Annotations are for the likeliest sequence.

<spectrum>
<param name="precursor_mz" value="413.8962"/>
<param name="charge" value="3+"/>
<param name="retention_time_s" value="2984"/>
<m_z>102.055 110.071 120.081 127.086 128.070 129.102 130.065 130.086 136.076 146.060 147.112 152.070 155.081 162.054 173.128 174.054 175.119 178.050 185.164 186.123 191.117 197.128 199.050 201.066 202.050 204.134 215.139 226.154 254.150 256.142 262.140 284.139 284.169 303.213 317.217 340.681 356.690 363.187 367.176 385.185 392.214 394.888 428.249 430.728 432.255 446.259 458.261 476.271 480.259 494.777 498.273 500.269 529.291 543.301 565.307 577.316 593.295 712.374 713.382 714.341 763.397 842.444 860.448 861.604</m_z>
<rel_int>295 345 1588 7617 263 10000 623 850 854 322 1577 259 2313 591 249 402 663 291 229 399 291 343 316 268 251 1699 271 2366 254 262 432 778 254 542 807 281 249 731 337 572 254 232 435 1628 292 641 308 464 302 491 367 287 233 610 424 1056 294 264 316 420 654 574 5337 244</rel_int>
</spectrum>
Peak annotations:
129.102	y1-H2O+
127.086	a2+
860.448	y7+
226.154	internal PK
155.081	b2+
430.728	y7++
147.112	y1+
577.316	y5+
130.086	y1-NH3+
284.139	internal PW
363.187	y3+
763.397	y6+
543.301	y9++
842.444	y7-H2O+
385.185	internal PWT
494.777	y8++
476.271	y4+
262.140	y2+
714.341	internal PWTLTD
498.273	internal PWTL
197.128	internal TL-H2O
367.176	internal PWT-H2O
458.261	y4-H2O+
215.139	internal TL
256.142	internal PW-CO
394.888	y10+++
Sequences that fit:
  GPPKPWTLTDK (confidence 99%)
PTMs: none; Elemental formula: C58H90N14O16; Monoisotopic mass: 1238.6659 Da; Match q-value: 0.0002; Taxon: Marchantia polymorpha; Neutral mass: 1238.667 Da

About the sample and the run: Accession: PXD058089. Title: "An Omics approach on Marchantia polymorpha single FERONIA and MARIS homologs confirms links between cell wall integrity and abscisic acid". Biological source: Marchantia polymorpha. Sample conditions: run type: fraction series; material: thallus with rhizoids; pooled conditions: Tak-1, Tak-2, Mpfer-1, Mpmri-1; extract: strong cation exchange fractionation; fraction: SCX fraction 8. Proteolysis: trypsin. MS/MS on Q Exactive Plus, fragmentation by HCD.